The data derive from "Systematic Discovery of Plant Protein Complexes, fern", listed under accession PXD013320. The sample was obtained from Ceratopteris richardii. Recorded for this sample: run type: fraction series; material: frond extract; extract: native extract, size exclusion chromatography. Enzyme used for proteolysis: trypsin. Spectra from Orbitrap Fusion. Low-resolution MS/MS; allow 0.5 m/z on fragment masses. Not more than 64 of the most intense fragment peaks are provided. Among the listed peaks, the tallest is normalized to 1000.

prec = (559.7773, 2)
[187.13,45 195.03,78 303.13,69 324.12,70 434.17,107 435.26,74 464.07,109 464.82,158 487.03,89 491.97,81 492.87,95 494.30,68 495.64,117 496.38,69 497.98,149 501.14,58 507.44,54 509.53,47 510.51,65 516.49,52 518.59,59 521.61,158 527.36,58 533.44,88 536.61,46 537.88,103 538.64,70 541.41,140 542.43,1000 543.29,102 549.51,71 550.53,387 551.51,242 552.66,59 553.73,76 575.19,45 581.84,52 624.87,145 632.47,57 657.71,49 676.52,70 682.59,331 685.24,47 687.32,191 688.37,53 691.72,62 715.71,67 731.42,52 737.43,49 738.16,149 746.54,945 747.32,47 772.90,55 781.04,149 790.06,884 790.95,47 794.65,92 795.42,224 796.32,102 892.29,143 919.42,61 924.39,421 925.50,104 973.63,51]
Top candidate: GHEYVVTADK 99%
Modified residues: none
Calculated monoisotopic mass: 1117.5404 Da
Precursor mass error: -0.3 ppm
Bond coverage: 5 of 9
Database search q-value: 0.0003
From protein: Formate dehydrogenase, mitochondrial (KP509_29G061300, A0A8T2R9U8)
Protein positions: 72-81
What each peak is:
195.03: b_2
324.12: b_3
434.17: y_4
487.03: b_4
533.44: y_5
550.53: parent-H2O++
632.47: y_6
685.24: b_6
795.42: y_7
796.32: y_7 M+1
924.39: y_8
925.50: y_8 M+1